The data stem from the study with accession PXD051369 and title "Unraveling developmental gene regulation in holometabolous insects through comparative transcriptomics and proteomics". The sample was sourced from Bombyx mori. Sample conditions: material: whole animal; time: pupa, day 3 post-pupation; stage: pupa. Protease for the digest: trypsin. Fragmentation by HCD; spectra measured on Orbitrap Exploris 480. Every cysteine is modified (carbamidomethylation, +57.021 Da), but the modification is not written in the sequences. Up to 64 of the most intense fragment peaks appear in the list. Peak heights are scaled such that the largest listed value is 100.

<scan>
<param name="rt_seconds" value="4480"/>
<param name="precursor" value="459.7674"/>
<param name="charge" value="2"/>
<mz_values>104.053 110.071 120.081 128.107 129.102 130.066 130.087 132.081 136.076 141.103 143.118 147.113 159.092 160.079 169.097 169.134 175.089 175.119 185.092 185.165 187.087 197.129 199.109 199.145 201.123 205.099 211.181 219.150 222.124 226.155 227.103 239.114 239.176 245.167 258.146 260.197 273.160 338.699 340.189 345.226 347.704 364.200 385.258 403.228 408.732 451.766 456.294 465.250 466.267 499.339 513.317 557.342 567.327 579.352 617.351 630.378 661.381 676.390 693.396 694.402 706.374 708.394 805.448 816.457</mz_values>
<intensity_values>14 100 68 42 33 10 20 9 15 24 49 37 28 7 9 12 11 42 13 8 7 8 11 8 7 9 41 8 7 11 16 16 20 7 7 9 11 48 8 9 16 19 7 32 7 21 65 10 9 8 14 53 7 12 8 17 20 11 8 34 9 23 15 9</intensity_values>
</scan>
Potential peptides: {"IPEIFATK": "99%"}
Modified residues: none
Monoisotopic mass: 917.5222 Da
Share of listed intensity explained: 21%
Backbone bonds with an ion: 5 of 7
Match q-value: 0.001
Measured neutral mass: 917.520 Da
Identified fragments:
y1+ 147.113
y4+ 466.267
y5+ 579.352
y6+ 708.394
y7+ 805.448
y7++ 403.228
b3+ 340.189
y1-H2O+ 129.102
y1-NH3+ 130.087
imm. F 120.081